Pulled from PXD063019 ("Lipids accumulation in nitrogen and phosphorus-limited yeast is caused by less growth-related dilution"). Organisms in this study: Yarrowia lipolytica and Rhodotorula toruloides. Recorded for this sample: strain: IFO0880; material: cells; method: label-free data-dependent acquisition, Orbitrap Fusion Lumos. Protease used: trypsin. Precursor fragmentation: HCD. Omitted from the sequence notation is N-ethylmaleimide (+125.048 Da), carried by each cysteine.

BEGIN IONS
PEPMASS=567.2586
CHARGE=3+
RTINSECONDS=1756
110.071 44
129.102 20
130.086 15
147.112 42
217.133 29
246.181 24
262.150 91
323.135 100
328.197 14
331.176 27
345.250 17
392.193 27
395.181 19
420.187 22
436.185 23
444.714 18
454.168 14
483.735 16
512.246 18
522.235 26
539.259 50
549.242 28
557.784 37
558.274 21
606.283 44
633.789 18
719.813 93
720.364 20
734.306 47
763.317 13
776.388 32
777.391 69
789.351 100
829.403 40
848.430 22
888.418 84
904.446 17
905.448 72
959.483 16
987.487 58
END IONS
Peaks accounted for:
Imm-H	110.071
y2	262.150
y8(2+)	436.185
b7(2+)	483.735
b8(2+)	512.246
b10(2+)	633.789
b12(2+)	719.813
y7	734.306
b6	829.403
First choice: RLVCMTHGQDGDSR
Estimated probability: 90%
Not ruled out: none found
Precursor error: -1.6 ppm
Matched intensity: 26%
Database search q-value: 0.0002
Observed mass: 1698.754 Da
Residues the ladder does not order: R1-T6, Q9-D10, G11-D12, S13-R14